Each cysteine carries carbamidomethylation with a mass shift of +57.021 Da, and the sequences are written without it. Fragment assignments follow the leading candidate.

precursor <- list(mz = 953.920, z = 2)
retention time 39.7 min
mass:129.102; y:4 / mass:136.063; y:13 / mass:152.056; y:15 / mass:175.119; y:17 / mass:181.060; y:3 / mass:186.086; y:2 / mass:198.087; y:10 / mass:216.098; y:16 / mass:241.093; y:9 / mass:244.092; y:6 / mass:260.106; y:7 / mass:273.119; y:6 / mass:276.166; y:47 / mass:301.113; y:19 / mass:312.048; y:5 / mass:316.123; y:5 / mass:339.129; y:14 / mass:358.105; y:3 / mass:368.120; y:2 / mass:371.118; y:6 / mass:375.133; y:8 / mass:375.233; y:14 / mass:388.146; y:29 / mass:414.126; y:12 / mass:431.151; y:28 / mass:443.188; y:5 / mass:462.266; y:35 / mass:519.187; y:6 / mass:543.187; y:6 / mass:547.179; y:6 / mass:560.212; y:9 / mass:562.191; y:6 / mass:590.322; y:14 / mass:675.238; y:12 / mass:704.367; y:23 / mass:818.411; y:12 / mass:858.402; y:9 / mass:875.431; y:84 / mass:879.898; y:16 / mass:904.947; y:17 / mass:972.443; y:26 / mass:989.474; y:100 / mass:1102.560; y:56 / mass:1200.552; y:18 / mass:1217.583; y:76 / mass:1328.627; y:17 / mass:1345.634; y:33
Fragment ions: y1 at 175.12, y2 at 276.17, y3 at 375.23, y4 at 462.27, y5 at 590.32, y6 at 704.37, y7 at 818.41, y8 at 875.43, y9 at 989.47, y10 at 1102.56, y11 at 1217.58, y12 at 1345.63, b3 at 316.12, b4 at 431.15, b5 at 562.19, y8-NH3 at 858.40, y9-NH3 at 972.44, y11-NH3 at 1200.55, y16-H2O++ at 879.90, b2-H2O at 241.09, b4-NH3 at 414.13, int. QG at 186.09, int. QS-H2O at 198.09, int. QS at 216.10, int. QD at 244.09, int. MQ at 260.11, int. QGD at 301.11, int. DMQ at 375.13
Proposed peptide: [Carbamyl]-SQGDMQDLNGNNQSVTR (about even)
Measured neutral mass: 1905.825 Da

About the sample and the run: The sample was prepared from Homo sapiens. Sample details: material: cancer cell line. Enzyme: trypsin. Instrument used: Q Exactive Plus.